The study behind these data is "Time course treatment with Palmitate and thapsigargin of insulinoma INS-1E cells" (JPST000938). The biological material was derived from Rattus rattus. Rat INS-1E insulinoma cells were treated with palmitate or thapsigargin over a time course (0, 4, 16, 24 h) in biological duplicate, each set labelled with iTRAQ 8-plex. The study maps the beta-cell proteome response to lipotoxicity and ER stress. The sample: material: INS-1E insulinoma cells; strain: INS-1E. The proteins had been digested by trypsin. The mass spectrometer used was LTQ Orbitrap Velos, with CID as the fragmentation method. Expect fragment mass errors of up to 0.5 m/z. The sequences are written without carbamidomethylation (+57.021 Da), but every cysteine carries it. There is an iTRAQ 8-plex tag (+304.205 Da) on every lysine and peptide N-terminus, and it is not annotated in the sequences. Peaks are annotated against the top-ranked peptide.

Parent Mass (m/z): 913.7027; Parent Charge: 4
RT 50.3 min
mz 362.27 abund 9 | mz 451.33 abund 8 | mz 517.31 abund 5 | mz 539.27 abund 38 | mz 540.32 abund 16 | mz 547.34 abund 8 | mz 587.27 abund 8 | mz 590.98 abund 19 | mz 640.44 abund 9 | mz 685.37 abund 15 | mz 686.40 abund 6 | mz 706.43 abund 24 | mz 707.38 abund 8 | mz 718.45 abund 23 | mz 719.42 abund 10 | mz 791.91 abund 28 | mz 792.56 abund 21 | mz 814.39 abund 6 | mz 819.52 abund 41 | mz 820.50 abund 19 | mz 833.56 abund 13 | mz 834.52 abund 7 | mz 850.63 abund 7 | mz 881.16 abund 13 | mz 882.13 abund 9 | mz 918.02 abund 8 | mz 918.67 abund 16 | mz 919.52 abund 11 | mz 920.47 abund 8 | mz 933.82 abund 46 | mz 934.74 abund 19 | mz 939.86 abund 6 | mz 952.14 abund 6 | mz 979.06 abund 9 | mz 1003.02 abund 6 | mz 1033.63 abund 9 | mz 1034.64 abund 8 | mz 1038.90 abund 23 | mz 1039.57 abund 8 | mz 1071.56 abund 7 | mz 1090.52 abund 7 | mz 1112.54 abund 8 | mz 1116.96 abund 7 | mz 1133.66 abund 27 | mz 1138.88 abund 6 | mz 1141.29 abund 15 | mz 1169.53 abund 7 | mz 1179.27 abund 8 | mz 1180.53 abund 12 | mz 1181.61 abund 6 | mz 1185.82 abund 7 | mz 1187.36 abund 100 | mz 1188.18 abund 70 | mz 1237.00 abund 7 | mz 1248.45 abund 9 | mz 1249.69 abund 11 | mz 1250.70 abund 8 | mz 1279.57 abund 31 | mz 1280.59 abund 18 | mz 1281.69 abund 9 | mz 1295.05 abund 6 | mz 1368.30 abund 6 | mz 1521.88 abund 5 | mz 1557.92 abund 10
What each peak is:
  539.27 y5
  1138.88 y17^2
  1187.36 y18^2 +P
  791.91 y18^3
  1237.00 y19^2 +V
  706.43 b5
  819.52 b6 +I
  918.67 b7 +V
  1033.63 b8 +D
  1180.53 b9 +M[Oxidation]
  590.98 b9^2
  1279.57 b10 +V
  640.44 b10^2
  933.82 b13^2 +PGK
  685.37 y6-NH3
  540.32 y5+i
  686.40 y6-NH3+i
  707.38 b5+i
  820.50 b6+i
  919.52 b7+i
  1034.64 b8+i
  1181.61 b9+i
  1280.59 b10+i
Possible peptides: {"SGDAAIVDM[Oxidation]VPGKPM[Dioxidation]CVESFSDYPPLGR": "35%"}